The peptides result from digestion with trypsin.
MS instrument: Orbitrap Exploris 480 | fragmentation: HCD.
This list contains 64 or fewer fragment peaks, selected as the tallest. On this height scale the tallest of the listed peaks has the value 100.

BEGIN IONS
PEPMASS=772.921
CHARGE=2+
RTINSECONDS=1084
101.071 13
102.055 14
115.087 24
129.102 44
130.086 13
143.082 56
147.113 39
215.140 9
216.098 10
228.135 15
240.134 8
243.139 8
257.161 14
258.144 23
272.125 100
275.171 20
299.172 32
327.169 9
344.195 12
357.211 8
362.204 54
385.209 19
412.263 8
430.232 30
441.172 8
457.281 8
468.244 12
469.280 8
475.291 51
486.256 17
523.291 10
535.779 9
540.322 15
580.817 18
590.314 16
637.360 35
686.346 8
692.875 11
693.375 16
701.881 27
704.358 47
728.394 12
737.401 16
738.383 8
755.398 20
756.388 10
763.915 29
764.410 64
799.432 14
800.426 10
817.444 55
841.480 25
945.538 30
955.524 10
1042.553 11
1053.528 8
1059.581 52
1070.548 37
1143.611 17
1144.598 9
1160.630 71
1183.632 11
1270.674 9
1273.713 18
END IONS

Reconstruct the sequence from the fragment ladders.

For precursor m/z 772.921 and charge 2+: neutral mass 1543.827 Da.

Series: y; read from: C-terminus; start: water plus a proton (19.018):
y1 147.113: +128.095 = K
y2 275.171: +128.058 = Q
y3 362.204: +87.033 = S
y4 475.291: +113.087 = L/I
y5 590.314: +115.023 = D
y6 704.358: +114.044 = N
y7 817.444: +113.086 = L/I
y8 945.538: +128.094 = K
y9 1059.581: +114.043 = N
y10 1160.630: +101.049 = T
y11 1273.713: +113.083 = L/I
Between the last y ion and the whole peptide (MH+): 271.12 = a mass that would fit D + R

The b ladder begins at 1.007 (a proton) and is read from the N-terminus:
b2 143.082: +142.075 = possibly A + A
b3 272.125: +129.043 = E
b4 385.209: +113.084 = L/I
b5 486.256: +101.047 = T
b7 728.394: +242.138 = a mass that would fit E + L/I, or K + N
b8 841.480: +113.086 = L/I
b9 955.524: +114.044 = N
b10 1070.548: +115.024 = D
b11 1183.632: +113.084 = L/I
b12 1270.674: +87.042 = S
From the end of the b ladder to the whole peptide (MH+, less water): 256.15 = a mass that would fit K + Q

Sequence with mass gaps: <gap 142.075>ELTNKLNDLSQK. L stands for leucine or isoleucine, which have the same mass.

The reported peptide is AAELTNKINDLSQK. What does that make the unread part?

AA accounts for the 142.075 gap (calc. 142.074).
Calculated mass 1543.821 Da; observed 1543.827 Da.

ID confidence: 0.99
Marked peaks: y1 147.11, y2 275.17, y3 362.20, y4 475.29, y5 590.31, y6 704.36, y7 817.44, y8 945.54, y9 1059.58, y10 1160.63, y10^2 580.82, y11 1273.71, y11^2 637.36, y12^2 701.88, y13^2 737.40, b2 143.08, b3 272.13, b4 385.21, b5 486.26, b7 728.39, b8 841.48, b9 955.52, b10 1070.55, b10^2 535.78, b11 1183.63, b12 1270.67, y1-18 129.10, y1-17 130.09, y2-18 257.16, y2-17 258.14, y3-18 344.20, y4-18 457.28, y6-18 686.35, y7-18 799.43, y9-17 1042.55, y10-17 1143.61, y12-18^2 692.88, y12-17^2 693.38, b5-18 468.24, b10-17 1053.53, a2 115.09, precursor-18^2 763.92, precursor-17^2 764.41, LT internal 215.14, TN internal 216.10, IN internal 228.14, immonium Q 101.07, immonium E 102.06